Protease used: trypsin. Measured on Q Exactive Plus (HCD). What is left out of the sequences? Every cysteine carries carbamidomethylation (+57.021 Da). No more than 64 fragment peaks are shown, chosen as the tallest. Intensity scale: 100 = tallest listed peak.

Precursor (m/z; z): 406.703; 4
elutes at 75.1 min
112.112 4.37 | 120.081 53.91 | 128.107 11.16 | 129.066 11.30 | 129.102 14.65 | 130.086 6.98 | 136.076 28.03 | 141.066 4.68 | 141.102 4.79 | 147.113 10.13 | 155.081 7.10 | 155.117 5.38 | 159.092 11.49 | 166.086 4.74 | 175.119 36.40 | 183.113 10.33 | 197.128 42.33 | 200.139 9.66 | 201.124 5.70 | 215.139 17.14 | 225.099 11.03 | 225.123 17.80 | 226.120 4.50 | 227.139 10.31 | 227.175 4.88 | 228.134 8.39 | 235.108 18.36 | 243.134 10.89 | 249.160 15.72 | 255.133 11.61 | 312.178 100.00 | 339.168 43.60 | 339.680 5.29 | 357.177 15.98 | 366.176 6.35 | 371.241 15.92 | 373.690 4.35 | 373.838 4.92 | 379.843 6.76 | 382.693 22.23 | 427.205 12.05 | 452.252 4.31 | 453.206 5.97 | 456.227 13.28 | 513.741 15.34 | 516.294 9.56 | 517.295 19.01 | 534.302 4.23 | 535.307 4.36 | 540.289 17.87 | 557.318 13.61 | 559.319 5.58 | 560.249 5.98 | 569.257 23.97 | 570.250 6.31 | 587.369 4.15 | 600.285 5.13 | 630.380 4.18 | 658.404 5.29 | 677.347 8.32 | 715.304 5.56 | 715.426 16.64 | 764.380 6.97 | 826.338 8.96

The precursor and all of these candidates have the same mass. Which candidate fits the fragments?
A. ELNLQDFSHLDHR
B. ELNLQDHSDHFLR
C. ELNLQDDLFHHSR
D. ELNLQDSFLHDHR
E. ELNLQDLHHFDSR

A: ELNLQDFSHLDHR.

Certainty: 0.99
Annotation: 120.081: F immonium; 175.119: y1+; 200.139: internal LN-CO; 215.139: a2+; 225.099: internal SH; 225.123: b2-H2O+; 228.134: internal LN; 235.108: internal FS; 243.134: b2+; 312.178: y2+; 339.168: b3-H2O+; 357.177: b3+; 366.176: internal HLD; 373.690: y6-H2O++; 382.693: y6++; 427.205: y3+; 452.252: b4-H2O+; 453.206: internal SHLD; 456.227: y7++; 513.741: y8++; 540.289: y4+; 569.257: y9-NH3++; 677.347: y5+; 764.380: y6+